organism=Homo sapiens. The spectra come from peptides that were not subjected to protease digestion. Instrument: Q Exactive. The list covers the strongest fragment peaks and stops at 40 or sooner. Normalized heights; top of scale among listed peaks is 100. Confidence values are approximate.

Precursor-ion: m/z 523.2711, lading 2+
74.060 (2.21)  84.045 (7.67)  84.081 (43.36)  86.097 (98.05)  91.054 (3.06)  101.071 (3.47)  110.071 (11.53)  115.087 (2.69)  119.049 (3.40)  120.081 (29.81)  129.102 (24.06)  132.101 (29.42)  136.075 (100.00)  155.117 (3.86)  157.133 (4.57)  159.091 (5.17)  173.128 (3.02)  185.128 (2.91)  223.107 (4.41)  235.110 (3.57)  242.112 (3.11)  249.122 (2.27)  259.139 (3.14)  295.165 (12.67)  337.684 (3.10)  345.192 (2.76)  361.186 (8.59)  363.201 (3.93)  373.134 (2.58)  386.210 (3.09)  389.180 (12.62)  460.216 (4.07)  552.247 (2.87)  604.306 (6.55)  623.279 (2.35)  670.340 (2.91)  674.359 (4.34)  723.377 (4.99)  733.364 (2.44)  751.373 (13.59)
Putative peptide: KYAPSGFYI - near certain
Chemical formula: C52H72N10O13
Calculated mass: 1044.5280 Da
Bonds covered: 4 of 8
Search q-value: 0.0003
Order not shown by the fragments: K1-A3, P4-G6
Peak annotations: immonium K-NH3 (84.081), immonium L/I (86.097), immonium F (120.081), y(1)+ (132.101), immonium Y (136.075), int(PSG) (242.112), y(2)+ (295.165), b(3)-H2O+ (345.192), b(3)+ (363.201), int(PSGF) (389.180), int(PSGFY) (552.247), b(6)+ (604.306), a(7)+ (723.377), b(7)-H2O+ (733.364), b(7)+ (751.373)